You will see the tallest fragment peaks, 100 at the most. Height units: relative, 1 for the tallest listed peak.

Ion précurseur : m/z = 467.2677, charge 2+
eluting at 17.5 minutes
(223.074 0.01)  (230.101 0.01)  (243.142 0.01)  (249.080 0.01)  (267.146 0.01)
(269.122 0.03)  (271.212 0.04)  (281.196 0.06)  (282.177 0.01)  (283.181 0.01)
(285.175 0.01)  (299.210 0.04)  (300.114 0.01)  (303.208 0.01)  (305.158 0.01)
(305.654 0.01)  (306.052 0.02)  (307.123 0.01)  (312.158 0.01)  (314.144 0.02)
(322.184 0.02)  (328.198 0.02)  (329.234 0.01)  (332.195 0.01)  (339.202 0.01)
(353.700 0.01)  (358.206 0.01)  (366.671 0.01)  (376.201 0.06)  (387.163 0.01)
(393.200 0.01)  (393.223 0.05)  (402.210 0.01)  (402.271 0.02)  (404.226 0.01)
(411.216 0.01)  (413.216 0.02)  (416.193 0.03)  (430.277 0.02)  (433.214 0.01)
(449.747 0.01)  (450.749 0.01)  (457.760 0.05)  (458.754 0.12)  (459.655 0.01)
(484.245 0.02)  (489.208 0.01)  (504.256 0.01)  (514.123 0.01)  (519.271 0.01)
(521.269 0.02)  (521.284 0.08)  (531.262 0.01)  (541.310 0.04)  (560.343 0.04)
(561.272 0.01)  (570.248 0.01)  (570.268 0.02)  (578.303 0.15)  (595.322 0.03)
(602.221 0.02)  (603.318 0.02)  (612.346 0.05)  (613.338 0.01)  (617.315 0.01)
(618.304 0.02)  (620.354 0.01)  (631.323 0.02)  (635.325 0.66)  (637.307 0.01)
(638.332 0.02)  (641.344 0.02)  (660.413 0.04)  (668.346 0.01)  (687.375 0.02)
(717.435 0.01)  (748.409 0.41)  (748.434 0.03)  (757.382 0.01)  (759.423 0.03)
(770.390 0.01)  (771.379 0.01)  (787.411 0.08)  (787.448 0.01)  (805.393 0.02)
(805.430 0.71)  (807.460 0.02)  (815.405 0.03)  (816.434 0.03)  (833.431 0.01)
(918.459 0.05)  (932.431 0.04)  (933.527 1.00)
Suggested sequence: KGIGGQAFR
How sure: 0.99
Calculated mass: 932.5192 Da | Error: +1.8 ppm | Backbone bonds with an ion: 8 of 8 | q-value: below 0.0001 | Observed mass: 932.521 Da | Order not fixed by the main ion series: none
Matched peaks: 933.527: p; 805.430: y8; 635.325: y6; 748.409: y7; 578.303: y5; 458.754: p-NH3^2; 521.284: y4; 281.196: b3-H2O; 376.201: y3-NH3; 612.346: b7; 393.223: y3; 271.212: a3; 299.210: b3; 541.310: b6; 595.322: b7-NH3; 759.423: b8; 322.184: y2; 618.304: y6-NH3; 314.144: GGQA internal; 305.158: y2-NH3; 339.202: b4-NH3; 504.256: y4-NH3; 561.272: y5-NH3; 282.177: b3-NH3

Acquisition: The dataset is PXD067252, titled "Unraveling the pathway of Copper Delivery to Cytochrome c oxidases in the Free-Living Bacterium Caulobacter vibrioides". This sample is of Caulobacter vibrioides NA1000 origin. Recorded for this sample: strain: NA1000; material: whole cells. Peptides were produced with trypsin as the protease. Measurements were performed with timsTOF Pro as the instrument.